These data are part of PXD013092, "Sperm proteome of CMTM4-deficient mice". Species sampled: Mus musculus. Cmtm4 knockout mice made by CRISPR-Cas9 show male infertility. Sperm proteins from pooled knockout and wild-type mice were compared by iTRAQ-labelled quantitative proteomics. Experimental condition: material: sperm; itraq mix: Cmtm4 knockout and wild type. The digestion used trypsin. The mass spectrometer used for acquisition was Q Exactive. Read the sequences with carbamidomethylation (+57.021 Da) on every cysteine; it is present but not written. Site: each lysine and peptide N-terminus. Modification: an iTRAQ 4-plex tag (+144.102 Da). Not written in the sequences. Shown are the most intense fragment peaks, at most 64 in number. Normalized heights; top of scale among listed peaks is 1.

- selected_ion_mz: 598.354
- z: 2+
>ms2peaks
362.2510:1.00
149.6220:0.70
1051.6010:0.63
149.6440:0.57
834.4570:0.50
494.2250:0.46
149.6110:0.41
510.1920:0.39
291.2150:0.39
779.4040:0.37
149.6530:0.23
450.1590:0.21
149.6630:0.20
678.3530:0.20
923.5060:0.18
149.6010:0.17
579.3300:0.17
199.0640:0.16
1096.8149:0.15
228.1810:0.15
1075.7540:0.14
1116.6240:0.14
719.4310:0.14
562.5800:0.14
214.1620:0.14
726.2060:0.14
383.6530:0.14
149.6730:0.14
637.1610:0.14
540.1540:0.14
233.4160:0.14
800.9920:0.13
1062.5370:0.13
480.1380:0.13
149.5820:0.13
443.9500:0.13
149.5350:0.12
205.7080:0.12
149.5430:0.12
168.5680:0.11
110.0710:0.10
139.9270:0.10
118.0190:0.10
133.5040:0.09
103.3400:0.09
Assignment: KTSNDAK
Chance of being right: 95%
Mods: only the fixed ones; Monoisotopic mass: 1194.6934 Da; Intensity explained: 25%; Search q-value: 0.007
Matched peaks:
  291.2150 y1
  362.2510 y2
  678.3530 y5
  719.4310 b4
  779.4040 y6
  834.4570 b5